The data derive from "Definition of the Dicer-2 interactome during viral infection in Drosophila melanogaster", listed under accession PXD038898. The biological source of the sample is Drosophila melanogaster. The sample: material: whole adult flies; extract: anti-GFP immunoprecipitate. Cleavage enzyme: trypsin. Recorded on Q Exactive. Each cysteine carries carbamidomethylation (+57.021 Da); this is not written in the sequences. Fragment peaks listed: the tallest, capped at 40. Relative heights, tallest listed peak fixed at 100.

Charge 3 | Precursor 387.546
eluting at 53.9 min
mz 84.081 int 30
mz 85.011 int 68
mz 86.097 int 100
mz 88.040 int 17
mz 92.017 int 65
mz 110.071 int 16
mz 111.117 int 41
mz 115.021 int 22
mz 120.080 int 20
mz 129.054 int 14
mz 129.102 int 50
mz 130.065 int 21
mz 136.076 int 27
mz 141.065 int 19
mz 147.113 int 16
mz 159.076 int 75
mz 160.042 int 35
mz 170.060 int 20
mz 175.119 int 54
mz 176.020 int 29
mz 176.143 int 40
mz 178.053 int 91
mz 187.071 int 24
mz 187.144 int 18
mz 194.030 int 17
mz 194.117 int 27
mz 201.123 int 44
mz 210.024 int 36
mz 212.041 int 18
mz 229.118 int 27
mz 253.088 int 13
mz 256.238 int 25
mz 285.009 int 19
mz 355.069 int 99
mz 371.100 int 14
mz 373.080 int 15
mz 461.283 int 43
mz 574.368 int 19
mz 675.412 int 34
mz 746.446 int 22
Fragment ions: [(175.119, "y_1"), (461.283, "y_4"), (574.368, "y_5"), (675.412, "y_6"), (746.446, "y_7"), (187.071, "b_2"), (88.040, "a_1"), (159.076, "a_2"), (84.081, "immonium K-NH3"), (86.097, "immonium L/I")]
Call: DADLATISAKR (almost certain)
Modified residues: none
Chemical formula: C48H85N15O18
Intensity explained: 30%
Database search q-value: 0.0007
Protein: LD45195p (Non2, Q9VZY0)